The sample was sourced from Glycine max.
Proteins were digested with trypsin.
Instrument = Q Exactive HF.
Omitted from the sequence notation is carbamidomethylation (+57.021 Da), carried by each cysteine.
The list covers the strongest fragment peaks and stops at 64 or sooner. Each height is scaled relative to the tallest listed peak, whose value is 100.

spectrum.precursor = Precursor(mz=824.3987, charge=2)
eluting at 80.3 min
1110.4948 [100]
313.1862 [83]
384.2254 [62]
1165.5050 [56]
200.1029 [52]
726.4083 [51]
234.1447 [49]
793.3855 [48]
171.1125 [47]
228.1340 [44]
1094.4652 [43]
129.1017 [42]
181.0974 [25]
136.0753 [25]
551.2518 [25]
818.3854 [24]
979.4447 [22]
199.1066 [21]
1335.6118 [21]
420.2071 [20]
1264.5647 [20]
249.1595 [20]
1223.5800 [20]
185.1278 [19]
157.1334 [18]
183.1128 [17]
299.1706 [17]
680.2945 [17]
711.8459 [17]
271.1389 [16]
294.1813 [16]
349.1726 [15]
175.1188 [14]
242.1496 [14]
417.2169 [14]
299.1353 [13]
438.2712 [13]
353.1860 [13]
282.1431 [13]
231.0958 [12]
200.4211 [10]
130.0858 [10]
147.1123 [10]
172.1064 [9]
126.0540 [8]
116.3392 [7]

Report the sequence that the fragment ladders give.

From precursor m/z 824.3987 and charge 2+, the neutral mass comes to 1646.783 Da.

From a start of water plus a proton (19.018), the y ions read from the C-terminal end:
y1 147.1123: +128.0945 = K
y2 234.1447: +87.0324 = S
y3 349.1726: +115.0279 = D
y4 420.2071: +71.0345 = A
y5 551.2518: +131.0447 = M
y6 680.2945: +129.0427 = E
y7 793.3855: +113.0910 = L/I
y9 979.4447: +186.0592 = possibly A + D, or E + G
y10 1094.4652: +115.0205 = D
y11 1165.5050: +71.0398 = A
y12 1264.5647: +99.0597 = V
y13 1335.6118: +71.0471 = A
From the last y ion to the intact peptide (MH+): 312.18 = unidentified residues

b ladder, starting at 1.007 for a proton, read from the N-terminus:
b2 185.1278: +184.1205 = possibly A + L/I
b3 313.1862: +128.0584 = Q
b4 384.2254: +71.0392 = A

Sequence with mass gaps: [184.1205]QAVAD[186.0592]LEMADSK. Leu and Ile weigh the same, so both are written L.

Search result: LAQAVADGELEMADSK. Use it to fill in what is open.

184.1205 Da is LA, whose residues add up to 184.121.
186.0592 Da is GE, whose residues add up to 186.064.
Calculated mass 1646.782 Da; observed 1646.783 Da.

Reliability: very strong, 99%
Ions assigned: y1-H2O = 129.1017, y1-NH3 = 130.0858, y1 = 147.1123, a2 = 157.1334, int(AV) = 171.1125, int(AQ-CO) = 172.1064, b2 = 185.1278, int(AQ) = 200.1029, y2 = 234.1447, int(AVA) = 242.1496, int(AQA) = 271.1389, int(QAV) = 299.1706, b3 = 313.1862, y3 = 349.1726, b4 = 384.2254, y4 = 420.2071, y5 = 551.2518, y6 = 680.2945, y7 = 793.3855, y9 = 979.4447, y10 = 1094.4652, y11 = 1165.5050, y12 = 1264.5647, y13 = 1335.6118